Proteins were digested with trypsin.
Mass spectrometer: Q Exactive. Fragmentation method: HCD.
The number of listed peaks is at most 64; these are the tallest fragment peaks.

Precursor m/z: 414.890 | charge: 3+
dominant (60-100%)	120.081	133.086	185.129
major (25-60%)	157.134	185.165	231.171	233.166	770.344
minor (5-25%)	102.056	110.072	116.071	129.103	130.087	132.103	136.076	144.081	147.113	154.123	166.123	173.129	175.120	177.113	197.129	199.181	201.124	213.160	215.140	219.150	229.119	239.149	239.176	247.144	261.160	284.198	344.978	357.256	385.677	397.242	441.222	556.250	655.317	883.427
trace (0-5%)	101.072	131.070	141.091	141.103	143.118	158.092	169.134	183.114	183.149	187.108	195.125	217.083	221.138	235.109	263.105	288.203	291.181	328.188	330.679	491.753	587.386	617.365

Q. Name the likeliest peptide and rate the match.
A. LFVIDVDHER [0.99]

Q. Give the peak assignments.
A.
y1	175.120
y3	441.222
y4	556.250
y5	655.317
y6	770.344
y6++	385.677
y7	883.427
y8++	491.753
b2	261.160
y1-NH3	158.092
a2	233.166
int VID	328.188
Imm-E	102.056
Imm-H	110.072
Imm-F	120.081

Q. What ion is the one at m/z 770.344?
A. The peak at m/z 770.344 is the ion y6, which here means the last 6 residues (DVDHER), charge 1+.

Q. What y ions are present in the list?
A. y1, y3, y4, y5, y6, y7 and y8.

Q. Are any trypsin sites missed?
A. It has none.

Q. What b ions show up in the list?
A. b2.